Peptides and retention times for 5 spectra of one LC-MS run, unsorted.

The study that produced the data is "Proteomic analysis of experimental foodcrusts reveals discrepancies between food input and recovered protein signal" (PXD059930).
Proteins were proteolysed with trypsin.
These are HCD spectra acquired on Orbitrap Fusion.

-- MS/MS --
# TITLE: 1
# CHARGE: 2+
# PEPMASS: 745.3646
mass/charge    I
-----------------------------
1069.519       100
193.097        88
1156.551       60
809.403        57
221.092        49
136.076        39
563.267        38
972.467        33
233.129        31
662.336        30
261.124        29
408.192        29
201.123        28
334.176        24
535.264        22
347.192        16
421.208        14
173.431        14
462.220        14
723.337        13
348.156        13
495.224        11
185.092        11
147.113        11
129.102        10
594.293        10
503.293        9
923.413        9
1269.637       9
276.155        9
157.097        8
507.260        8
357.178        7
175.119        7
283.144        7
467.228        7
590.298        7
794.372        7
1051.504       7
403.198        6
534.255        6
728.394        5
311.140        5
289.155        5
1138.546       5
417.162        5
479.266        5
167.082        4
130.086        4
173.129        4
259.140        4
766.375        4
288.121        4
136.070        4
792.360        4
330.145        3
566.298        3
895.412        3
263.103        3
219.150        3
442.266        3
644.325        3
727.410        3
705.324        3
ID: GYISPYFVTDAEK
Confidence: secure
Marked peaks:
129.102,y1-H2O+
130.086,y1-NH3+
136.076,Imm-Y
147.113,y1+
157.097,internal SP-CO
167.082,internal SP-H2O
173.129,internal IS-CO
185.092,internal SP
193.097,a2+
201.123,internal IS
221.092,b2+
233.129,internal PY-CO
261.124,internal PY
276.155,y2+
283.144,internal YF-CO
288.121,internal TDA
311.140,internal YF
330.145,internal SPY-H2O
334.176,b3+
347.192,y3+
348.156,internal SPY
403.198,b4-H2O+
408.192,internal PYF
417.162,internal TDAE
421.208,b4+
462.220,y4+
495.224,internal SPYF
507.260,internal PYFV
535.264,y9++
563.267,y5+
644.325,y6-H2O+
662.336,y6+
723.337,internal PYFVTD
809.403,y7+
972.467,y8+
1051.504,y9-H2O+
1069.519,y9+
1138.546,y10-H2O+
1156.551,y10+
1269.637,y11+
tR = 40.0 min

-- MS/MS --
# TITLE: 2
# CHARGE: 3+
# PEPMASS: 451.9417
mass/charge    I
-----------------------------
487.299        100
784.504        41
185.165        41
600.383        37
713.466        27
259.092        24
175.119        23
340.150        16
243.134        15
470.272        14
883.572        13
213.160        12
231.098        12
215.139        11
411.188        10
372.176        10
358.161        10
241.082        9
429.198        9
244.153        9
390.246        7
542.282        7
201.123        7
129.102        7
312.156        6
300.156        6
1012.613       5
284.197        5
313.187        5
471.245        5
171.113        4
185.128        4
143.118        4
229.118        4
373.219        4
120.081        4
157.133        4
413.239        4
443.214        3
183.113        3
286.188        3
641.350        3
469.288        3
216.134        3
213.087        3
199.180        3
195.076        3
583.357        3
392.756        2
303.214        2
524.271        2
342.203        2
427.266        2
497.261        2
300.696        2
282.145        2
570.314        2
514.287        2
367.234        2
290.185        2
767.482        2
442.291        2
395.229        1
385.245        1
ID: VLEEVAIIPSKR
Confidence: secure
Marked peaks:
143.118,internal VA-CO
157.133,internal AI-CO
171.113,internal VA
175.119,y1+
185.128,internal AI
185.165,a2+
201.123,internal EV-CO
213.160,b2+
215.139,internal LE-CO
216.134,internal SK
229.118,internal EV
231.098,internal EE-CO
241.082,internal EE-H2O
243.134,internal LE
244.153,y4++
259.092,internal EE
282.145,internal EVA-H2O
284.197,internal VAI
286.188,y2-NH3+
300.156,internal EVA
300.696,y5++
303.214,y2+
313.187,internal PSK
340.150,internal EEV-H2O
342.203,b3+
358.161,internal EEV
372.176,internal LEE
373.219,y3-NH3+
390.246,y3+
392.756,y7++
413.239,internal EVAI
429.198,internal EEVA
442.291,y8++
469.288,y4-H2O+
470.272,y4-NH3+
471.245,b4+
487.299,y4+
570.314,b5+
583.357,y5-NH3+
600.383,y5+
641.350,b6+
713.466,y6+
767.482,y7-NH3+
784.504,y7+
883.572,y8+
1012.613,y9+
tR = 33.5 min

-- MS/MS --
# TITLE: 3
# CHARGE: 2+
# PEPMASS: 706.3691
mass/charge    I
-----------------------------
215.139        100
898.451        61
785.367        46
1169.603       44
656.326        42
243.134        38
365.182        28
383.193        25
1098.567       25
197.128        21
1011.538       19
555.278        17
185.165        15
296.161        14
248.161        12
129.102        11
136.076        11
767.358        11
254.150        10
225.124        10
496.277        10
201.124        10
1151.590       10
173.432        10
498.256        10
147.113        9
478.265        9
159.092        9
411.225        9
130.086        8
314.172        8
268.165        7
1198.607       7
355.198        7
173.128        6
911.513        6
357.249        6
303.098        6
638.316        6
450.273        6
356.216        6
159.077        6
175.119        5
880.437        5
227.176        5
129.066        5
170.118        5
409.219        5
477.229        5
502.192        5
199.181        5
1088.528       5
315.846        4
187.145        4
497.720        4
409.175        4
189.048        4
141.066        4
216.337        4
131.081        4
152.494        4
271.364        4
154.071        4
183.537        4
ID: EIASLLETGSYTK
Confidence: secure
Marked peaks:
129.102,y1-H2O+
130.086,y1-NH3+
131.081,internal AS-CO
136.076,Imm-Y
141.066,internal AS-H2O
147.113,y1+
159.077,internal AS
173.128,internal SL-CO
199.181,internal LL-CO
201.124,internal SL
215.139,a2+
225.124,b2-H2O+
227.176,internal LL
243.134,b2+
248.161,y2+
296.161,b3-H2O+
314.172,b3+
356.216,internal LLE
383.193,b4-H2O+
409.175,internal TGSY
411.225,y3+
496.277,b5-H2O+
498.256,y4+
555.278,y5+
638.316,y6-H2O+
656.326,y6+
767.358,y7-H2O+
785.367,y7+
880.437,y8-H2O+
898.451,y8+
1011.538,y9+
1098.567,y10+
1151.590,y11-H2O+
1169.603,y11+
tR = 39.0 min

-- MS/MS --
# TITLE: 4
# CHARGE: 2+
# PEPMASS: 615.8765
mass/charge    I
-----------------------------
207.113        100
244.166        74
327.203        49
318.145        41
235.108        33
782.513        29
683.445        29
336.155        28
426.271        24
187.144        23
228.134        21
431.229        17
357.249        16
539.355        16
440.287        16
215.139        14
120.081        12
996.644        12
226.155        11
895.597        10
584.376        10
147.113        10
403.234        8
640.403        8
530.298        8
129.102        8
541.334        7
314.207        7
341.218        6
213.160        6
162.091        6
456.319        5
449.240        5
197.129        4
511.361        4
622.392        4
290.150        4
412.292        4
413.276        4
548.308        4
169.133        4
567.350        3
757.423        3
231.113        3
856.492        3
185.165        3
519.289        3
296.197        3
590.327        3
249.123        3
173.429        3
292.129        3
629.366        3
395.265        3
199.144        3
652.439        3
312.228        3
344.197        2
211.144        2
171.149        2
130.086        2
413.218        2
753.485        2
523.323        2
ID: SFTLVVQVIPK
Confidence: secure
Marked peaks:
120.081,Imm-F
129.102,y1-H2O+
130.086,y1-NH3+
147.113,y1+
171.149,internal VV-CO
185.165,internal LV-CO
187.144,internal TL-CO
197.129,internal TL-H2O
199.144,internal VV
207.113,a2+
211.144,internal IP
213.160,internal LV
215.139,internal TL
226.155,y2-H2O+
228.134,internal VQ
231.113,internal FT-H2O
235.108,b2+
244.166,y2+
249.123,internal FT
296.197,internal TLV-H2O
312.228,internal LVV
314.207,internal TLV
318.145,b3-H2O+
327.203,internal VVQ
336.155,b3+
341.218,internal QVI
357.249,y3+
413.276,internal TLVV
426.271,internal VVQV
431.229,b4-H2O+
440.287,internal LVVQ
449.240,b4+
456.319,y4+
530.298,b5-H2O+
548.308,b5+
567.350,y5-NH3+
584.376,y5+
629.366,b6-H2O+
683.445,y6+
757.423,b7-H2O+
782.513,y7+
856.492,b8-H2O+
895.597,y8+
996.644,y9+
tR = 43.0 min

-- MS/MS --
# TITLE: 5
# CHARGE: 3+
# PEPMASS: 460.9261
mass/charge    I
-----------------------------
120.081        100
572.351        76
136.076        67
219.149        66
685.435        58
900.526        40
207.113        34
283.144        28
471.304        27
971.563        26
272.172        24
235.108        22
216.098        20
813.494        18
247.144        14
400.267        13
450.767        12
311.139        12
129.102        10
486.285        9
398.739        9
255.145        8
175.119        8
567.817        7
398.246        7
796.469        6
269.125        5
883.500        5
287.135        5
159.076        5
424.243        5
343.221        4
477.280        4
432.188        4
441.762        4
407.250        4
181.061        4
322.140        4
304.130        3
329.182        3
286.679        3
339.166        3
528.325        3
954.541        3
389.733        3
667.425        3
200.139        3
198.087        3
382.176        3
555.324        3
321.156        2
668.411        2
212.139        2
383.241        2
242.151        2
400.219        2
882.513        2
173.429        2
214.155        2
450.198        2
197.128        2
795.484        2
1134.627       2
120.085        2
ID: VFYASQLTAKPR
Confidence: secure
Marked peaks:
120.081,Imm-F
136.076,Imm-Y
159.076,internal AS
175.119,y1+
198.087,internal SQ-H2O
200.139,internal AK
207.113,internal YA-CO
214.155,internal QL-CO
216.098,internal SQ
219.149,a2+
235.108,internal YA
242.151,internal QL
247.144,b2+
255.145,y2-NH3+
269.125,internal ASQ-H2O
272.172,y2+
283.144,internal FY-CO
286.679,y5++
287.135,internal ASQ
304.130,internal YAS-H2O
311.139,internal FY
322.140,internal YAS
329.182,internal SQL
343.221,y6++
382.176,internal FYA
383.241,y3-NH3+
398.246,y7-H2O++
398.739,y7-NH3++
400.219,internal ASQL
400.267,y3+
407.250,y7++
441.762,y8-H2O++
450.198,internal YASQ
450.767,y8++
471.304,y4+
477.280,y9-H2O++
486.285,y9++
555.324,y5-NH3+
567.817,y10++
572.351,y5+
667.425,y6-H2O+
668.411,y6-NH3+
685.435,y6+
795.484,y7-H2O+
796.469,y7-NH3+
813.494,y7+
882.513,y8-H2O+
883.500,y8-NH3+
900.526,y8+
954.541,y9-NH3+
971.563,y9+
1134.627,y10+
tR = 30.9 min